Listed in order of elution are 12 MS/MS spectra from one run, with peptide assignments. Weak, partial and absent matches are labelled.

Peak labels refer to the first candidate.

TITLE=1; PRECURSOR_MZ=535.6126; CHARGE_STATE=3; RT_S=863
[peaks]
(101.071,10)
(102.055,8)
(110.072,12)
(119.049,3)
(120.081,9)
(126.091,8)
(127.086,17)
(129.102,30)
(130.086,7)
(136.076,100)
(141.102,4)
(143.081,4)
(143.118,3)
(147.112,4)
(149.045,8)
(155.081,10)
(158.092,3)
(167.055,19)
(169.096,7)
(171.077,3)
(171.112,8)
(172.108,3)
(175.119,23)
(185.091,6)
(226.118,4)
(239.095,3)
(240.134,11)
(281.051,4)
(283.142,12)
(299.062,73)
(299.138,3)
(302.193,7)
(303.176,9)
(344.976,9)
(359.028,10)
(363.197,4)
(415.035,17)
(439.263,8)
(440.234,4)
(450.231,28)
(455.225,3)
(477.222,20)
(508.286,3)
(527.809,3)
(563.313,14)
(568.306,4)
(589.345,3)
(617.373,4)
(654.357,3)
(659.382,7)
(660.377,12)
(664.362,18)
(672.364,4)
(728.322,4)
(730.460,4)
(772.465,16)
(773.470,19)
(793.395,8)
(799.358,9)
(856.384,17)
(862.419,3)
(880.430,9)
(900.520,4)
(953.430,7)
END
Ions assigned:
y1 +R	175.119
y3 +TS	363.197
y4 +S	450.231
y5 +L	563.313
y6 +T	664.362
y7 +E	793.395
y8 +S	880.430
b5	439.263
b7 +SQ	654.357
y1-17	158.092
y8-18	862.419
b6-18	508.286
immonium Q	101.071
immonium E	102.055
Proposed peptides:
1) KAPAASQASETLSTSR [0.99]
Precursor error: -0.4 ppm | Share of listed intensity explained: 20% | From protein: Man1/Src1 C-terminal domain-containing protein (PTTT1_LOCUS20516, A0A8J9X693) | Position in protein: 93-108 | Organism: Phaeodactylum tricornutum

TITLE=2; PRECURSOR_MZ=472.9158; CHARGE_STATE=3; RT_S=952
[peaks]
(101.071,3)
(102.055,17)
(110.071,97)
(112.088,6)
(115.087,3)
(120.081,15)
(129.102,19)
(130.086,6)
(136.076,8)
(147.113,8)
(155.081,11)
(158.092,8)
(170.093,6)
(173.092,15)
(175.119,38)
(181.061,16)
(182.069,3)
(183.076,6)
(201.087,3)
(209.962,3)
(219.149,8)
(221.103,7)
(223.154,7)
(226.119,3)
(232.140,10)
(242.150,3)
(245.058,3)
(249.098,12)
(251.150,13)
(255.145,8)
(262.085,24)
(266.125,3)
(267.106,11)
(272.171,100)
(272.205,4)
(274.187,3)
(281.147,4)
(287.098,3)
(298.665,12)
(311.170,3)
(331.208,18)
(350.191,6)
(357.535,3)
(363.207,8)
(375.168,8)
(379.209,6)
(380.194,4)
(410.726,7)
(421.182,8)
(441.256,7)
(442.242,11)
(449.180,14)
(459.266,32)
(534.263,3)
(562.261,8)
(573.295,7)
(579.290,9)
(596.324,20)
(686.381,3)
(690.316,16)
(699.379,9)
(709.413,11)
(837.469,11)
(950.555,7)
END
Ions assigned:
y1 +R	175.119
y2 +G	232.140
y3 +V	331.208
y4 +Q	459.266
y5 +H	596.324
y5^2+	298.665
y6 +L	709.413
y7 +Q	837.469
y8 +L	950.555
y9^3+ +H	363.207
b2 +EA	201.087
y1-17	158.092
y4-18	441.256
y4-17	442.242
y5-17	579.290
y7-17^2+	410.726
b2-18	183.076
b4-18	449.180
b5-18	562.261
b6-18	690.316
a1	102.055
a2	173.092
internal HL-28	223.154
internal LQ	242.150
internal EH-18	249.098
internal HL	251.150
internal HQ	266.125
internal EH	267.106
internal HLQ	379.209
internal EHL	380.194
immonium Q	101.071
immonium H	110.071
immonium R-17	112.088
Proposed peptides:
1) EAEHLQLHQVGR [0.99]
Precursor error: -1.0 ppm | Share of listed intensity explained: 59% | From protein: urease (PHATRDRAFT_29702, B7G7W5) | Position in protein: 50-61 | Organism: Phaeodactylum tricornutum

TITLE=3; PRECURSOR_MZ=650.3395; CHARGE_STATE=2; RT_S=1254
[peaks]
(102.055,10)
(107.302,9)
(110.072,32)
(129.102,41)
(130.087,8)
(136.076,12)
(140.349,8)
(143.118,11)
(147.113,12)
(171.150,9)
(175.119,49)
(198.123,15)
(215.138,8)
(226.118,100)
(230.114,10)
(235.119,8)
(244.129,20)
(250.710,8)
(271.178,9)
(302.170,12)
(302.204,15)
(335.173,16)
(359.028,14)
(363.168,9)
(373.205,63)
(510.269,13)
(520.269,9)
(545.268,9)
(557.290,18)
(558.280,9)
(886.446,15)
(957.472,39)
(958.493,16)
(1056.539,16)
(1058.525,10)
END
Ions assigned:
y1 +K	147.113
y3 +PE	373.205
y4 +H	510.269
y7 +TQF	886.446
y8 +A	957.472
y9 +V	1056.539
b3 +GSV	244.129
y1-18	129.102
y1-17	130.087
y9-17^2+	520.269
b3-18	226.118
internal TQ	230.114
internal HP	235.119
immonium E	102.055
immonium H	110.072
Proposed peptides:
1) GSVVATQFHPEK [0.99]
Precursor error: +2.0 ppm | Share of listed intensity explained: 60% | From protein: Glutamine amidotransferase domain-containing protein (PTTT1_LOCUS51732, A0A8J9TNB6) | Position in protein: 186-197 | Organism: Phaeodactylum tricornutum

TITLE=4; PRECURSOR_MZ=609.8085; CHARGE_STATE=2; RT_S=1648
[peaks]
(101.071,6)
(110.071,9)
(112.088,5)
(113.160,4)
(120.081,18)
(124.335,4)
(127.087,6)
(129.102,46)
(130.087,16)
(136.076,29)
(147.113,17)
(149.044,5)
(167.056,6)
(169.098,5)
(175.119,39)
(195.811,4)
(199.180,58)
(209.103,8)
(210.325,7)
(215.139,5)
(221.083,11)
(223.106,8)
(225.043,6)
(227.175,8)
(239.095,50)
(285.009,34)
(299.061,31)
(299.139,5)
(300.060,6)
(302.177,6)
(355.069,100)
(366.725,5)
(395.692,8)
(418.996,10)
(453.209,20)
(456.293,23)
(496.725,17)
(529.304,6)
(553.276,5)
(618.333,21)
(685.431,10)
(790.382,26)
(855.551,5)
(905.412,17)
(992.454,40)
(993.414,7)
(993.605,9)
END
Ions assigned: none
Proposed peptides: unknown

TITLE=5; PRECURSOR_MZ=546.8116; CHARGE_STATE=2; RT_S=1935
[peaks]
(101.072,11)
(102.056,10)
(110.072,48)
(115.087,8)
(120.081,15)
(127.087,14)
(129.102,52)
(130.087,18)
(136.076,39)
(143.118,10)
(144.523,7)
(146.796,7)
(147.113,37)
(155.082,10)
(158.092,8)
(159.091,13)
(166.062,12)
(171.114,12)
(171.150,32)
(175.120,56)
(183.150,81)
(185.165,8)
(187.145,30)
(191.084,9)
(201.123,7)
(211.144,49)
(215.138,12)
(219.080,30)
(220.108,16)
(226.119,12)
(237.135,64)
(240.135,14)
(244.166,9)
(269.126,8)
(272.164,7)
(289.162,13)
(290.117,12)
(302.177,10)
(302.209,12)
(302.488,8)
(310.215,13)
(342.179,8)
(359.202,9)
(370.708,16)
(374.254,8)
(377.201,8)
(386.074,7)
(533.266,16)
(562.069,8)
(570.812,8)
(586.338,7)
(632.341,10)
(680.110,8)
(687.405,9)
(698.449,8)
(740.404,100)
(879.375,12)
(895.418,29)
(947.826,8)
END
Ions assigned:
y1 +R	175.120
y3 +PS	359.202
y5 +NL	586.338
y7 +PG	740.404
y7^2+	370.708
b3 +AAP	240.135
y1-17	158.092
y3-17	342.179
a2	115.087
internal PGN	269.126
Proposed peptides:
1) AAPLPGNLPSR [0.65]

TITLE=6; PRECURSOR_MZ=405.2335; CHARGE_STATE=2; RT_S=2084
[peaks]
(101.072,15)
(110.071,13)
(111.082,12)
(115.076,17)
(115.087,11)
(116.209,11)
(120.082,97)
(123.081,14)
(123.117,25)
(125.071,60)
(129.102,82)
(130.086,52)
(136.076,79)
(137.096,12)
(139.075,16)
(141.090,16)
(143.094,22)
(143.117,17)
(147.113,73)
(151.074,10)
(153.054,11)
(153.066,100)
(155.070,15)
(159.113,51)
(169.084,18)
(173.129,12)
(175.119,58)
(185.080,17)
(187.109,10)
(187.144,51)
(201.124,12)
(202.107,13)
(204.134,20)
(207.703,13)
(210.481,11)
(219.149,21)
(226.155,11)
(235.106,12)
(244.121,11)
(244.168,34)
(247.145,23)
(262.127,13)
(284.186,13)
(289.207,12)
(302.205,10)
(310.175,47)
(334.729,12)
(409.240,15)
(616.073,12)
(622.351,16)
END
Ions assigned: none
Proposed peptides: no peptide assigned

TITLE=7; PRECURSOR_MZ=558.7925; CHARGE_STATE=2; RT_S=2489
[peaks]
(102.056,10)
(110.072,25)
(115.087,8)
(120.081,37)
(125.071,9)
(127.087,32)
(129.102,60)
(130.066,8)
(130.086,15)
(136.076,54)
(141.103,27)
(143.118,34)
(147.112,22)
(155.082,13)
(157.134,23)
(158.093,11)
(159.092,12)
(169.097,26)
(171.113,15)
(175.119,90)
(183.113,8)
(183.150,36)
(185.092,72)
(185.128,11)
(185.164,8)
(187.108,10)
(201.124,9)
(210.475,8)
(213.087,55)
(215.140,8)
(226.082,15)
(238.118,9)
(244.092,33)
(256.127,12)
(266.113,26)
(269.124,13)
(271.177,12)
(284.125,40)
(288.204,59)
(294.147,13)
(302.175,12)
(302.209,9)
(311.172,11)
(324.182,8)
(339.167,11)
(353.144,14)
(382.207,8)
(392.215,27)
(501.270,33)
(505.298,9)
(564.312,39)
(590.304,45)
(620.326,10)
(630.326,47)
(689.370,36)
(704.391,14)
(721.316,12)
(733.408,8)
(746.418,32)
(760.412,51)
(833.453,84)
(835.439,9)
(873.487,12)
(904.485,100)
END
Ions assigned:
y1 +R	175.119
y4 +TQW	590.304
y5 +V	689.370
y6 +A	760.412
y7 +I	873.487
b2 +EN	244.092
y1-17	158.093
b2-18	226.082
b3-18	339.167
a1	102.056
immonium W	159.092
Proposed peptides:
1) ENIAVTQWR [0.90]
Precursor error: -1.7 ppm | Share of listed intensity explained: 20% | From protein: NADP-dependent oxidoreductase domain-containing protein (PHATRDRAFT_47510, B7G3M5) | Position in protein: 345-353 | Organism: Phaeodactylum tricornutum
Further peaks fit a co-eluting peptide: LPGNIDLSGTK [z=2] - y1 147.112, b4 382.207, y4 392.215, y5 505.298, y6 620.326, y7 733.408

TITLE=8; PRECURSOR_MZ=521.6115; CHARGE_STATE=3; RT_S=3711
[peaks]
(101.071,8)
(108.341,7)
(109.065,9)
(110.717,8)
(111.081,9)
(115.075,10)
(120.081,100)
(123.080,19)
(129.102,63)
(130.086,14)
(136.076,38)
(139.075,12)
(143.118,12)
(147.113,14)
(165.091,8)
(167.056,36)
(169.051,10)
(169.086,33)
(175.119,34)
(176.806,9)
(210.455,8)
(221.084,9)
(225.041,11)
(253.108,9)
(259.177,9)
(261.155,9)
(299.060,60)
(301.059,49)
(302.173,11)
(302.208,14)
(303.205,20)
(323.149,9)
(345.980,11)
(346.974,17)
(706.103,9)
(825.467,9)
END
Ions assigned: none
Proposed peptides: unidentified

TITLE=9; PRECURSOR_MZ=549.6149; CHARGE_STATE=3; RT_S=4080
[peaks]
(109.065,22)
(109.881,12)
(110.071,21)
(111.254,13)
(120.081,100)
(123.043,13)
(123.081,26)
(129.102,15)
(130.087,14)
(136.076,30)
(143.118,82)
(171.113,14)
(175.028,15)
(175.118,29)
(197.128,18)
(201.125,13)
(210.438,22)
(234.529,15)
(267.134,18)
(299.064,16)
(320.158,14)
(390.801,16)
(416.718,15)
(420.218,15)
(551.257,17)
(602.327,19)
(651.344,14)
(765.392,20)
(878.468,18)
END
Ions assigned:
y1 +R	175.118
y6	602.327
y7 +Y	765.392
y8 +I	878.468
b2 +GL	171.113
a2	143.118
immonium H	110.071
immonium F	120.081
immonium Y	136.076
Proposed peptides:
1) GLAAFDGHIYALGGER [0.90]
Precursor error: +1.0 ppm | Share of listed intensity explained: 51% | From protein: Kelch repeat protein (PHATRDRAFT_49881, B7GC67) | Position in protein: 287-302 | Organism: Phaeodactylum tricornutum

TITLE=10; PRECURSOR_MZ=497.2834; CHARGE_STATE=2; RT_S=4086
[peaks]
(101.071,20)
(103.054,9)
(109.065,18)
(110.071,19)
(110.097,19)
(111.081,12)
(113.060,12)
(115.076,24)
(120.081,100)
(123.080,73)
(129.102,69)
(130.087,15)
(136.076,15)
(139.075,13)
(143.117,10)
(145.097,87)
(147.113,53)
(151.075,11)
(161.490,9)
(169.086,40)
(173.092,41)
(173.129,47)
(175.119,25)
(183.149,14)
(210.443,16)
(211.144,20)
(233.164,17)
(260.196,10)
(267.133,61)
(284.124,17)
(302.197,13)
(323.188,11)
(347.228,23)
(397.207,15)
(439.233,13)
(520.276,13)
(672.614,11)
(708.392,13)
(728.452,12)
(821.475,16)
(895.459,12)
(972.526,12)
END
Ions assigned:
y1 +K	147.113
y2 +L	260.196
y3 +S	347.228
y6 +DFV	708.392
y7 +L	821.475
b2 +TA	173.092
y1-18	129.102
y1-17	130.087
a2	145.097
immonium F	120.081
Proposed peptides:
1) TALDFVSLK [0.90]
Precursor error: -2.0 ppm | Share of listed intensity explained: 40% | From protein: Uncharacterized protein (PTTT1_LOCUS41682, A0A8J9SFW2) | Position in protein: 111-119 | Organism: Phaeodactylum tricornutum

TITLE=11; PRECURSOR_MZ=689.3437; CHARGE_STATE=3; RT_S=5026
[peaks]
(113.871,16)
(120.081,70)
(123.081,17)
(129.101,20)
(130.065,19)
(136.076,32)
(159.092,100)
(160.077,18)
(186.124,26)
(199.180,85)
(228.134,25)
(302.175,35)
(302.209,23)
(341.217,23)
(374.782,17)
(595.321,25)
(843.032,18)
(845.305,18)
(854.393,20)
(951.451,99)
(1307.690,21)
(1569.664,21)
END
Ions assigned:
y5	595.321
y8 +SGD	854.393
y9 +P	951.451
immonium F	120.081
immonium W	159.092
Proposed peptides:
1) KEDSSVVAWLPSGDSFSVR [0.60]

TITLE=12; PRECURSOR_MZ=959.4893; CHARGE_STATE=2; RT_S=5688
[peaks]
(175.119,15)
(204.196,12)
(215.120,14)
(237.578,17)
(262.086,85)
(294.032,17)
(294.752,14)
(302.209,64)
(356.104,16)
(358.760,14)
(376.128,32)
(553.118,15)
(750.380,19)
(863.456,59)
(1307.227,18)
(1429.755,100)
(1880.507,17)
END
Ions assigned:
y1 +R	175.119
y6	750.380
y7 +L	863.456
y13	1429.755
b2 +NM(+15.99)	262.086
b3 +N	376.128
Proposed peptides:
1) NM(+15.99)NLPGVVVDLPTFTER [0.90]
Precursor error: -1.3 ppm | Share of listed intensity explained: 59% | From protein: Pyruvate kinase (PK4, Q2TSW7) | Position in protein: 192-208 | Organism: Phaeodactylum tricornutum

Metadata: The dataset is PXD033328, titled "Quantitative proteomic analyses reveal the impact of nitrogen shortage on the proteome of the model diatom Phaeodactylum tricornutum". Taxonomy: Phaeodactylum tricornutum. Peptides were generated by digestion with trypsin. Acquired on Q Exactive HF with HCD.